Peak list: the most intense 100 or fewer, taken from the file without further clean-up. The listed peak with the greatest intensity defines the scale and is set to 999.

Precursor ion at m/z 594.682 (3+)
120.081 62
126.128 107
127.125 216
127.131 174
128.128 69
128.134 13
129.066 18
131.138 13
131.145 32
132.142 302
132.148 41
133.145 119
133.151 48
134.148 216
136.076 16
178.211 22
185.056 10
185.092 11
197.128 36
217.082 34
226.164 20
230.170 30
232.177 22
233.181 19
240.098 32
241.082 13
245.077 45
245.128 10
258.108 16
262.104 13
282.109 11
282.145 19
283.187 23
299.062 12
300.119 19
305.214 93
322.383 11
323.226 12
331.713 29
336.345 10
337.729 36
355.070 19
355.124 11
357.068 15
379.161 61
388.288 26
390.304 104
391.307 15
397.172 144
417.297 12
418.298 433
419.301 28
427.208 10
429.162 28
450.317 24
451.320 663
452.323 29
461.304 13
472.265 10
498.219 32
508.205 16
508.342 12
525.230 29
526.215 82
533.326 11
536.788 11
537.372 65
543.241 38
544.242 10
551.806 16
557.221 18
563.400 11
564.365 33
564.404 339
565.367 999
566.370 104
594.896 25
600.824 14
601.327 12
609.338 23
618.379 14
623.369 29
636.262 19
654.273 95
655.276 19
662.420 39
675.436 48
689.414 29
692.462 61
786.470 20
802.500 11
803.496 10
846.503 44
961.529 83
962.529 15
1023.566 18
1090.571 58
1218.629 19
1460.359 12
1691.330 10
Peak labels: 451.320 [y1 +K(tmtpro)] | 226.164 [y1^2] | 564.404 [y2 +L] | 692.462 [y3 +Q] | 1023.566 [y6 +SDE] | 609.338 [y8^2 +PP] | 418.298 [b1 +(tmtpro)-I] | 565.367 [b2 +F] | 662.420 [b3 +P] | 846.503 [b5 +PS] | 961.529 [b6 +D] | 1090.571 [b7 +E] | 1218.629 [b8 +Q] | 675.436 [y3-NH3] | 803.496 [y4-H2O] | 551.806 [y7-H2O^2] | 600.824 [y8-NH3^2] | 390.304 [a1] | 537.372 [a2] | 185.092 [PS internal] | 217.082 [DE-CO internal] | 240.098 [EQ-H2O internal] | 245.077 [DE internal] | 245.128 [FP internal] | 258.108 [EQ internal] | 282.109 [PSD-H2O internal] | 282.145 [PPS internal] | 300.119 [PSD internal] | 397.172 [PPSD internal] | 429.162 [PSDE internal] | 526.215 [PPSDE internal] | 557.221 [PSDEQ internal] | 654.273 [PPSDEQ internal] | 120.081 [imm F] | 305.214 [intact tag] | 126.128 [reporter ion] | 127.125 [reporter ion] | 127.131 [reporter ion] | 128.128 [reporter ion] | 128.134 [reporter ion] | 131.138 [reporter ion] | 131.145 [reporter ion] | 132.142 [reporter ion] | 132.148 [reporter ion] | 133.145 [reporter ion] | 133.151 [reporter ion] | 134.148 [reporter ion] | 391.307 [a1 13C] | 419.301 [b1 13C] | 452.323 [y1 13C] | 566.370 [b2 13C] | 601.327 [y8-NH3^2 13C] | 655.276 [PPSDEQ internal 13C] | 962.529 [b6 13C]
Ranking: {"(tmtpro)-IFPPSDEQLK(tmtpro)": "99%"}
PTMs: a TMTpro tag on the N-terminus and a TMTpro tag on K10
Share of listed intensity explained: 86%
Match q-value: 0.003
Observed mass: 1781.024 Da
Peptide ends: one end was not made by the enzyme
Order not fixed by the main ion series: none

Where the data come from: Sample origin: Mus musculus. Sample conditions: strain: 3T3-L1; material: preadipocytes; method: TMTpro labelling, no fractionation. Proteins were subjected to digestion with trypsin. Peptide fragmentation: HCD.